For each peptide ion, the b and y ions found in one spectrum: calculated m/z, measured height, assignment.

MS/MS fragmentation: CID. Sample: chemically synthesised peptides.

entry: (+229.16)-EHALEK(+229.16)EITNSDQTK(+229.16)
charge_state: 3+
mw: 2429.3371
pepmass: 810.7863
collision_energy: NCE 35
peak_list:
  248.639: 1  # b2^2
  359.213: 17  # b1
  376.276: 24  # y1
  404.224: 2  # y5^2
  477.323: 9  # y2
  496.272: 15  # b2
  511.769: 3  # y7^2
  567.309: 21  # b3
  568.311: 6  # y8^2
  583.850: 10  # b6^2
  605.382: 52  # y3
  648.372: 59  # b7^2
  680.393: 11  # b4
  704.914: 43  # b8^2
  720.409: 19  # y4
  755.438: 16  # b9^2
  812.459: 2  # b10^2
  855.975: 7  # b11^2
  875.983: 9  # y11^2
  913.488: 100  # b12^2
  921.484: 21  # y6
  932.525: 26  # y12^2
  968.044: 25  # y13^2
  977.518: 16  # b13^2
  1022.532: 32  # y7
  1028.042: 10  # b14^2
  1036.573: 46  # y14^2
  1135.616: 19  # y8
  1264.658: 5  # y9
  1295.736: 2  # b7
  1408.820: 1  # b8
  1825.970: 1  # b12

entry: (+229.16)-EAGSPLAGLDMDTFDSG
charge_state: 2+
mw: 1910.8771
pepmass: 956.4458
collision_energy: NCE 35
peak_list:
  359.213: 9  # b1
  425.167: 4  # y4
  430.250: 5  # b2
  487.271: 5  # b3
  526.214: 7  # y5
  574.303: 30  # b4
  641.241: 18  # y6
  671.356: 9  # b5
  772.282: 12  # y7
  784.440: 100  # b6
  855.477: 86  # b7
  887.309: 67  # y8
  912.499: 46  # b8
  1000.393: 9  # y9
  1025.583: 95  # b9
  1057.414: 42  # y10
  1128.451: 30  # y11
  1140.610: 19  # b10
  1271.650: 26  # b11
  1338.588: 21  # y13
  1386.677: 12  # b12
  1425.620: 4  # y14
  1482.642: 4  # y15
  1487.725: 12  # b13
  1553.679: 9  # y16
  1634.793: 5  # b14

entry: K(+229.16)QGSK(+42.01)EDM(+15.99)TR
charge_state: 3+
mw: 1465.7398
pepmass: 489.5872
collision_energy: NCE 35
peak_list:
  175.119: 7  # y1
  243.666: 16  # b2^2
  269.618: 1  # y4^2
  272.176: 8  # b3^2
  276.167: 13  # y2
  315.692: 14  # b4^2
  334.139: 3  # y5^2
  400.745: 44  # b5^2
  419.192: 40  # y6^2
  423.202: 14  # y3
  462.708: 90  # y7^2
  465.266: 40  # b6^2
  486.324: 3  # b2
  522.780: 17  # b7^2
  538.229: 55  # y4
  543.345: 20  # b3
  555.248: 4  # y9^2
  596.297: 14  # b8^2
  630.377: 17  # b4
  646.821: 12  # b9^2
  667.272: 100  # y5
  800.483: 4  # b5
  837.377: 24  # y6
  924.409: 3  # y7
  981.431: 10  # y8

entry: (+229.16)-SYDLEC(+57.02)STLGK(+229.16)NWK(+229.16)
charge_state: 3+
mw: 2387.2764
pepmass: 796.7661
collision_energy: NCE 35
peak_list:
  317.202: 9  # b1
  376.276: 31  # y1
  480.266: 12  # b2
  517.332: 12  # y4^2
  545.842: 28  # y5^2
  562.355: 22  # y2
  595.292: 100  # b3
  602.384: 19  # y6^2
  652.908: 12  # y7^2
  676.398: 28  # y3
  696.424: 12  # y8^2
  708.377: 16  # b4
  776.440: 66  # y9^2
  837.419: 25  # b5
  840.961: 22  # y10^2
  856.950: 25  # b11^2
  897.503: 84  # y11^2
  913.972: 44  # b12^2
  955.016: 6  # y12^2
  997.450: 6  # b6
  1007.011: 12  # b13^2
  1033.656: 9  # y4
  1036.548: 28  # y13^2
  1084.482: 6  # b7
  1090.677: 22  # y5
  1185.530: 6  # b8
  1203.761: 3  # y6
  1298.614: 3  # b9
  1304.809: 3  # y7
  1355.635: 6  # b10
  1391.841: 3  # y8